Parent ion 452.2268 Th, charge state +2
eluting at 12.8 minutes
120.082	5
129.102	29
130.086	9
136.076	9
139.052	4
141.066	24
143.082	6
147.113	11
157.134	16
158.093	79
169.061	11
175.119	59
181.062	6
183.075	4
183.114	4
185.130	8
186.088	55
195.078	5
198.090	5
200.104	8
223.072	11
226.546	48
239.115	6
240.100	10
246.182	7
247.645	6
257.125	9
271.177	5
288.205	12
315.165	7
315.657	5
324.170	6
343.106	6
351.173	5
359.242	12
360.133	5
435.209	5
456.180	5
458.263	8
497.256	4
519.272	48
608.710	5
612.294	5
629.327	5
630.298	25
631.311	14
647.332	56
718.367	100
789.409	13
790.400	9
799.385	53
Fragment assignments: y1 +R at 175.119, y2 +I at 288.205, y3 +A at 359.242, y4 +C[Carbamidomethyl] at 519.272, y5 +Q at 647.332, y5(2+) at 324.170, y6 +A at 718.367, y7 +A at 789.409, b2 +NA at 186.088, b3 +A at 257.125, y2-NH3 at 271.177, y5-NH3 at 630.298, y5-NH3(2+) at 315.657, y6-NH3(2+) at 351.173, b2-NH3 at 169.061, b3-H2O at 239.115, b3-NH3 at 240.100, a2 at 158.093, AA internal at 143.082, AI-CO internal at 157.134, AI internal at 185.130, AQ internal at 200.104, AQC[Carbamidomethyl] internal at 360.133
Leading candidate: NAAQC[Carbamidomethyl]AIR
Match confidence: high, 99%
Mods: carbamidomethylation on C5
Molecular formula: C35H62N14O12S
Calculated mass: 902.4392 Da
Explained intensity: 64%
Bonds covered: 7 of 7
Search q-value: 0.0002
Source protein: NADH flavin oxidoreductase/NADH oxidase (FOMPIDRAFT_147664, S8FIH8)
Neutral mass: 902.439 Da
Order not fixed by the main ion series: none

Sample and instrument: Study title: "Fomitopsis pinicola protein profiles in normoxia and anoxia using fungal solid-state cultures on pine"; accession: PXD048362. The sample comes from Fomitopsis pinicola. Digestion: trypsin. Acquisition instrument: Orbitrap Exploris 480.